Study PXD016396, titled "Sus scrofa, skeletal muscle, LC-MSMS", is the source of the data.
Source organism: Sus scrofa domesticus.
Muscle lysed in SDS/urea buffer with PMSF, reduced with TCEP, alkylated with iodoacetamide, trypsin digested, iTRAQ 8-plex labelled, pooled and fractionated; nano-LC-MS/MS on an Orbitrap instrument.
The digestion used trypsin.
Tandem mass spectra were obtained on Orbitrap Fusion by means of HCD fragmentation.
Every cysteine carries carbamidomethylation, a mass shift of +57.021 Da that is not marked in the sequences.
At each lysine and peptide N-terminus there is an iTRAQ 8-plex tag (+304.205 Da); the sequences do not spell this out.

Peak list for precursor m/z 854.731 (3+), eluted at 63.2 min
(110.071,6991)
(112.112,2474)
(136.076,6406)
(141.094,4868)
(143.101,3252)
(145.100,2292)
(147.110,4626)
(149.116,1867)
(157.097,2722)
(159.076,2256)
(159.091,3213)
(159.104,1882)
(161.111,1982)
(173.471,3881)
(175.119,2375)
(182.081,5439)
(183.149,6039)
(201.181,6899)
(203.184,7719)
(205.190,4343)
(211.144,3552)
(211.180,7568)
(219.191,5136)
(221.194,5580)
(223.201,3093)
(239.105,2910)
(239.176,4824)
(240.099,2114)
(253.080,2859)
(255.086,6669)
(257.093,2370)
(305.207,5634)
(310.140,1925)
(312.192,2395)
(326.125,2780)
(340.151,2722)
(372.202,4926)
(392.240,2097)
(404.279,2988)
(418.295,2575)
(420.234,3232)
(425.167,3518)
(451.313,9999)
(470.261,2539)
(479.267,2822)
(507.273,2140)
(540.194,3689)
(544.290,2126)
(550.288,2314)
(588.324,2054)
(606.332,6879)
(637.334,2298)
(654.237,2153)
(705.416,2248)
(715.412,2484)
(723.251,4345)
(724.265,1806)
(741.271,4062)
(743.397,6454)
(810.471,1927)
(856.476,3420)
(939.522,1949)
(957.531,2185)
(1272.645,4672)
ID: DSVHLTWEPPDDDGGSPLTGY
Confidence: 0.99
Modifications: only the fixed ones; Chemical formula: C106[13C]7H164N27[15N]O40; Precursor neutral mass: 2561.171 Da; Peptide ends: one end was not made by the enzyme
Ion assignments:
Imm-H	110.071
b3	606.332
b4	743.397
Imm-Y	136.076
y1	182.081
b4^2	372.202
b8	1272.645
internal PPDDD	540.194
internal PPDD	425.167
b5	856.476
b1	420.234
Imm-W	159.091
y2	239.105
b6^2	479.267
y3	340.151
b6-H2O^2	470.261
internal PLT	312.192
y5	550.288
b6	957.531
b2	507.273
a1	392.240
b3-H2O	588.324
b6-H2O	939.522
internal PPD	310.140